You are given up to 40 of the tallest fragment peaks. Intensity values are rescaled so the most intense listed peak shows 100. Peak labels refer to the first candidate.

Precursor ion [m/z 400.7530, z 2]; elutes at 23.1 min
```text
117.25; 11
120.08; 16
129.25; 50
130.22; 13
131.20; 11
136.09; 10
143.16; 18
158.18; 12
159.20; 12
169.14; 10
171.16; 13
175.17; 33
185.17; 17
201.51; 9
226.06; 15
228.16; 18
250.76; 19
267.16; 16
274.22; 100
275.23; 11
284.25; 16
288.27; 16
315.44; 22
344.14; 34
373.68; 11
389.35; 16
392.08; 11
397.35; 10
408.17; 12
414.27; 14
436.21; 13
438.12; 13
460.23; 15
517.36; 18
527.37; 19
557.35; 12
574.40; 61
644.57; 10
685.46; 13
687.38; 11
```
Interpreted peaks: 175.17 [y1] | 274.22 [y2] | 389.35 [y3] | 517.36 [y4] | 687.38 [y6] | 344.14 [y6^2] | 171.16 [b2] | 284.25 [b3] | 527.37 [b5] | 158.18 [y1-17] | 143.16 [a2] | 392.08 [p-18^2]
Matches:
  LGLKDVR, 0.99
Precursor mass error: -0.2 ppm | Explained intensity: 40%

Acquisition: The sample analysed here came from Methylorubrum extorquens PA1. Sample details: strain: PA1; material: bacterial cells. The protein sample was treated with trypsin for digestion. The spectra come from Orbitrap Fusion, and fragmentation was by HCD. Expect fragment mass errors of up to 0.5 m/z.